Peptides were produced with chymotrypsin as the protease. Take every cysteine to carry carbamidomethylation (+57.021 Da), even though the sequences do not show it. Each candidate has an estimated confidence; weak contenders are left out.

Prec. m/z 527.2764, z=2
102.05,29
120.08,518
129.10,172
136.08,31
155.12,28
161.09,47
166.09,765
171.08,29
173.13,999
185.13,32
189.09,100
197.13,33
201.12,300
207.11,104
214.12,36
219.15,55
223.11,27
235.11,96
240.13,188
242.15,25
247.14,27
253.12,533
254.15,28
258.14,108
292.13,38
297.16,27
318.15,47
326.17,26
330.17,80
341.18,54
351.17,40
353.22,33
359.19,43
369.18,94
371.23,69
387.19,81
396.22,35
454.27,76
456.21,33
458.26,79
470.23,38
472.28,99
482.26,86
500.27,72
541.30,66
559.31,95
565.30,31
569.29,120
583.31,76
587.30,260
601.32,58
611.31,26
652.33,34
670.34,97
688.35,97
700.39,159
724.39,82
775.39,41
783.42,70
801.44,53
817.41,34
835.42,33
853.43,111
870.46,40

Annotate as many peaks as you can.
* 173.13 = a_2+
* 166.09 = y_1+
* 253.12 = y_2+
* 120.08 = imm F
* 201.12 = b_2+
* 587.30 = b_5+
* 240.13 = int. EK-H2O
* 700.39 = b_6+
* 569.29 = b_5-H2O+
* 853.43 = y_7+
* 258.14 = int. EK
* 189.09 = int. TS
* 472.28 = int. KEIT
* 235.11 = y_2-H2O+
* 559.31 = a_5+
* 369.18 = int. EKE-H2O
* 724.39 = y_6+
* 387.19 = int. EKE
* 330.17 = b_3+
* 458.26 = b_4+
* 500.27 = int. LEKE
* 783.42 = b_7-H2O+
* 371.23 = int. LEK
* 801.44 = b_7+
* 161.09 = int. TS-CO
* 870.46 = b_8-H2O+
* 353.22 = int. LEK-H2O
* 835.42 = y_7-H2O+
* 171.08 = int. TS-H2O
* 102.05 = imm E

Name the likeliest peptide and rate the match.
SLEKEITSF [99%]

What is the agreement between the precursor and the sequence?
Error -0.7 ppm vs. calculated m/z 527.2768.

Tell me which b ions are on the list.
b2, b3, b4, b5, b6 and b7.

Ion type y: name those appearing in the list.
y1, y2, y6 and y7.